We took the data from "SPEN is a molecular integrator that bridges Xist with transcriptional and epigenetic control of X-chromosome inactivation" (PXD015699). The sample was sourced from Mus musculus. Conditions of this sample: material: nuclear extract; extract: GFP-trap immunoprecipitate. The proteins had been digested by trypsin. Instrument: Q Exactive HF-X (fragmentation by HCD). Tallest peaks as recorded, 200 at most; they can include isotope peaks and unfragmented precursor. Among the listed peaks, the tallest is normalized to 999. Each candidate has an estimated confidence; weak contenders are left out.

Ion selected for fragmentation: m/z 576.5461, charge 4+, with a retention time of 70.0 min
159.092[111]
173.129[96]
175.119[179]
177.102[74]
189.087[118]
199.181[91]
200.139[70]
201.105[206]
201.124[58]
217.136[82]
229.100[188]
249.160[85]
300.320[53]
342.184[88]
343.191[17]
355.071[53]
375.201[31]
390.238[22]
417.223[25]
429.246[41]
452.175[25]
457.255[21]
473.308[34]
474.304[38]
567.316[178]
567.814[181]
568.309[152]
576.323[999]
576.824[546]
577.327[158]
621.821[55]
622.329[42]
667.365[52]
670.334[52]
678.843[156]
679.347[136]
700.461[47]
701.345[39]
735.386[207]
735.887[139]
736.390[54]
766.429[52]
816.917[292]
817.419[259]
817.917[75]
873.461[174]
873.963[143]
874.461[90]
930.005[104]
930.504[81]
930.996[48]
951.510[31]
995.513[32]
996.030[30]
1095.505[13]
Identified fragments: 175.119 [y(1) +R], 621.821 [y(10)^2], 678.843 [y(11)^2 +N], 735.386 [y(12)^2 +L], 816.917 [y(13)^2 +Y], 873.461 [y(14)^2 +L], 930.005 [y(15)^2 +L], 995.513 [y(16)^2 +M], 701.345 [y(5)-H2O], 670.334 [y(11)-NH3^2], 189.087 [a(2)], 201.105 [internal PM-CO], 229.100 [internal PM], 342.184 [internal PML], 390.238 [internal LLY], 343.191 [internal PML+i], 622.329 [y(10)^2+i], 679.347 [y(11)^2+i], 735.887 [y(12)^2+i], 736.390 [y(12)^2+2i], 817.419 [y(13)^2+i], 817.917 [y(13)^2+2i], 873.963 [y(14)^2+i], 874.461 [y(14)^2+2i], 930.504 [y(15)^2+i]
Putative peptide: DTPMLLYLNTHTALEQMRR
Chance of being right: 0.90
Also possible: none
Chemical formula: C99H163N29O30S2
Calculated mass: 2302.1562 Da
Matched intensity: 46%
Cleavages seen: 8 of 18
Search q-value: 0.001
Protein match: Polyribonucleotide 5'-hydroxyl-kinase Clp1 (Clp1, Q99LI9)
Location: 87-105
Species: Mus musculus
Order not fixed by the main ion series: D1-P3, T10-R18